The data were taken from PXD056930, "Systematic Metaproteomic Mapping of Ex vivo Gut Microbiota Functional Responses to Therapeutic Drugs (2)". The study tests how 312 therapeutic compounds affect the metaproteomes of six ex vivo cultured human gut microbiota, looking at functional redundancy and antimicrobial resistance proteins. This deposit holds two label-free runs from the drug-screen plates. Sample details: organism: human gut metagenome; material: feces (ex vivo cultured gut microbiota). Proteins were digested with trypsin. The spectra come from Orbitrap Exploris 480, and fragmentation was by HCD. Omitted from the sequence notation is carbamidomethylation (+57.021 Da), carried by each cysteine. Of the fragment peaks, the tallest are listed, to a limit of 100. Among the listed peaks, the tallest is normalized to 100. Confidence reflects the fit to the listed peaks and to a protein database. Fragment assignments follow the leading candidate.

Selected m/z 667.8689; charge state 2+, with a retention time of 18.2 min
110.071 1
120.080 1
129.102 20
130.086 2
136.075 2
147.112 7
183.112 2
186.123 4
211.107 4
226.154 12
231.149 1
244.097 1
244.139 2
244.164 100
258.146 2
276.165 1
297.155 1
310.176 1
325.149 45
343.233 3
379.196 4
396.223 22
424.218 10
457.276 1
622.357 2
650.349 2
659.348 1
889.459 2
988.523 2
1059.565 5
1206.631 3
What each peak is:
* 120.080 = Imm-F
* 129.102 = y1-H2O
* 130.086 = y1-NH3
* 147.112 = y1
* 258.146 = y2-H2O
* 659.348 = prec-NH3^2
* 889.459 = y7
* 988.523 = y8
* 1206.631 = y10
Sequence: KFAVDQEKLEK
Confidence: 0.90
Chemical formula: C60H99N15O19
Calculated mass: 1333.7242 Da
Mass error: -0.7 ppm
Share of listed intensity explained: 15%
Cleavages seen: 4 of 10
Residues whose order the peaks leave open: F2-A3, D5-E10